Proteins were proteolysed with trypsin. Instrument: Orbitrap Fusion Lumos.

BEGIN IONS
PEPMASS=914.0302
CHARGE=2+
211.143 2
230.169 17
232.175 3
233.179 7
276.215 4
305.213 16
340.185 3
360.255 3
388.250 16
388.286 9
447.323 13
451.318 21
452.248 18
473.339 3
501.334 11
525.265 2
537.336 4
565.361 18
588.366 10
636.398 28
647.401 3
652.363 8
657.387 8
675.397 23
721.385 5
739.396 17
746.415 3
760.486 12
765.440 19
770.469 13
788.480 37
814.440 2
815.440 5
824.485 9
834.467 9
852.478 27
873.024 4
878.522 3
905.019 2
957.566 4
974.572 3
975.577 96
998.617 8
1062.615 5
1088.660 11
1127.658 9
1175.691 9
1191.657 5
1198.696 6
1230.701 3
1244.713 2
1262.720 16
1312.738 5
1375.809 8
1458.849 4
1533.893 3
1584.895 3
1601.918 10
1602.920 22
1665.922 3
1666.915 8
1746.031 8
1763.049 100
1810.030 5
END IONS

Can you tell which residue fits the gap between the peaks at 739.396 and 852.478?
The separation is 113.082, consistent with leucine or isoleucine (L/I) at residue mass 113.084.

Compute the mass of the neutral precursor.
In daltons, 1826.046, from (m/z − 1.00728) × 2.

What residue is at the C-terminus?
K, that is, lysine.

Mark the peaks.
[(451.318, "y1 +K[TMTpro]"), (565.361, "y2 +N"), (636.398, "y3 +A"), (765.440, "y4 +E"), (878.522, "y5 +I"), (975.577, "y6 +P"), (1088.660, "y7 +L"), (1175.691, "y8 +S"), (1375.809, "y10 +IS"), (452.248, "b1 +[TMTpro]-M[Oxidation]"), (652.363, "b3 +IS"), (739.396, "b4 +S"), (852.478, "b5 +L"), (1062.615, "b7 +PI"), (1191.657, "b8 +E"), (957.566, "y6-H2O"), (1244.713, "y9-H2O"), (501.334, "b2-CH4SO"), (588.366, "b3-CH4SO"), (675.397, "b4-CH4SO"), (721.385, "b4-H2O"), (788.480, "b5-CH4SO"), (834.467, "b5-H2O"), (998.617, "b7-CH4SO"), (1127.658, "b8-CH4SO"), (1198.696, "b9-CH4SO"), (1312.738, "b10-CH4SO"), (537.336, "a2"), (824.485, "a5"), (905.019, "parent-H2O^2"), (211.143, "LP internal"), (340.185, "PIE internal"), (525.265, "PIEAN internal"), (305.213, "intact tag")]

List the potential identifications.
#1 [TMTpro]-M[Oxidation]ISSLPIEANK[TMTpro] (99%)

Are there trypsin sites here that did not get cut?
None present.